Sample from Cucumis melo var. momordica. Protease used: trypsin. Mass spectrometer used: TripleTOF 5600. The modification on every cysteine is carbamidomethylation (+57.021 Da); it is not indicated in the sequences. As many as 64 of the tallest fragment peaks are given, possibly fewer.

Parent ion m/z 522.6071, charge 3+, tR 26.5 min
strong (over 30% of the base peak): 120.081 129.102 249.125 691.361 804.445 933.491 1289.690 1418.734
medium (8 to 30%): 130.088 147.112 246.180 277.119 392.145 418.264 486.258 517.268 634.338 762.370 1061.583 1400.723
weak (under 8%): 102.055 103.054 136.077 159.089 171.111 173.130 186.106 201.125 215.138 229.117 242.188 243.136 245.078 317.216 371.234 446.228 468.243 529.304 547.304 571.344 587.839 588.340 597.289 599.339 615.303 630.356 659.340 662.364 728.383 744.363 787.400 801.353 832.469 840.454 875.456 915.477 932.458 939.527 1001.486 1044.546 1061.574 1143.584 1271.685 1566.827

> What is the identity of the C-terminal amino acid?
K = lysine.

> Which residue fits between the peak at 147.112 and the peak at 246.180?
A gap of 99.068 fits valine (V), residue mass 99.068.

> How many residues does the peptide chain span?
Length: 14 residues.

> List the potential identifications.
FEDLKELGSETAVK
Conf.: secure

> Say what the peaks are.
* 147.112 = y1
* 246.180 = y2
* 317.216 = y3
* 418.264 = y4
* 547.304 = y5
* 634.338 = y6
* 691.361 = y7
* 804.445 = y8
* 933.491 = y9
* 1061.583 = y10
* 587.839 = y11(2+)
* 1289.690 = y12
* 1418.734 = y13
* 277.119 = b2
* 392.145 = b3
* 762.370 = b6
* 875.456 = b7
* 932.458 = b8
* 129.102 = y1-H2O
* 130.088 = y1-NH3
* 201.125 = y4-NH3(2+)
* 529.304 = y5-H2O
* 915.477 = y9-H2O
* 1044.546 = y10-NH3
* 1271.685 = y12-H2O
* 1400.723 = y13-H2O
* 615.303 = b5-H2O
* 744.363 = b6-H2O
* 1001.486 = b9-H2O
* 249.125 = a2
* 171.111 = LG internal
* 215.138 = EL-CO internal
* 229.117 = DL internal
* 242.188 = LK internal
* 243.136 = EL internal
* 245.078 = ED internal
* 486.258 = EDLK internal
* 102.055 = Imm-E
* 120.081 = Imm-F